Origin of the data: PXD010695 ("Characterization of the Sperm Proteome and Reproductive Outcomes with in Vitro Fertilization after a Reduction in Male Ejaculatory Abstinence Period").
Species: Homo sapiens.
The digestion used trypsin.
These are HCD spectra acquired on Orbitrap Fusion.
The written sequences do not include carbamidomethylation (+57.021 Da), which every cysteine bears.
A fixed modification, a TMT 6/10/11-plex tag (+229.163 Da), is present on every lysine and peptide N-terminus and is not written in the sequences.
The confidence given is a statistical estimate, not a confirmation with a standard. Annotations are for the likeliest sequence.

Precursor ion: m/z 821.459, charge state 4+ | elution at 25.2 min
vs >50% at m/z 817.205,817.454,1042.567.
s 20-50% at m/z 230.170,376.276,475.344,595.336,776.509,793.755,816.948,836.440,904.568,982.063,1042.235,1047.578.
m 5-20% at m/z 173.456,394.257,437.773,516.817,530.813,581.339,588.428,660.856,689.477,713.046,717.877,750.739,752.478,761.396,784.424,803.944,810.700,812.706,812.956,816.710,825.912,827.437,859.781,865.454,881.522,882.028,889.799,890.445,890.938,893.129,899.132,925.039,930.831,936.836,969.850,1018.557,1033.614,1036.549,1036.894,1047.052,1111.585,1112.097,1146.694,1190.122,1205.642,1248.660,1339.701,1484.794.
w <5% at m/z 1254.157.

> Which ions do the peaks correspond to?
- whole tag, 230.170
- y1+, 376.276
- b3++, 394.257
- b4++, 437.773
- y2+, 475.344
- b5++, 530.813
- y3+, 588.428
- b6++, 595.336
- b7++, 660.856
- y4+, 689.477
- b12+++, 713.046
- b8++, 717.877
- b13+++, 750.739
- y9++, 752.478
- b9++, 761.396
- y5+, 776.509
- b14+++, 793.755
- parent-H2O++++, 816.948
- parent-NH3++++, 817.205
- parent-NH3++++ isotope, 817.454
- b10++, 825.912
- b15+++, 836.440
- b16+++, 865.454
- y11++, 881.522
- y11++ isotope, 882.028
- b17+++, 899.132
- y6+, 904.568
- y12++, 925.039
- b18+++, 936.836
- b19+++, 969.850
- y13++, 982.063
- y7+, 1033.614
- y14++, 1047.578
- y15++, 1112.097
- y8+, 1146.694
- b14++, 1190.122
- y17++, 1248.660
- b15++, 1254.157

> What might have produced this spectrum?
AKESWEMNSEEKLEQSTIVK
Conf.: confident

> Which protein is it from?
Peptidyl-prolyl cis-trans isomerase FKBP4 (FKBP4, Q02790), residues 255 to 274.

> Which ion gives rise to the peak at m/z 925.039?
Identity of m/z 925.039: y12++ - the last 12 residues (SEEKLEQSTIVK), charge 2+.

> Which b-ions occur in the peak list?
b3, b4, b5, b6, b7, b8, b9, b10, b12, b13, b14, b15, b16, b17, b18 and b19.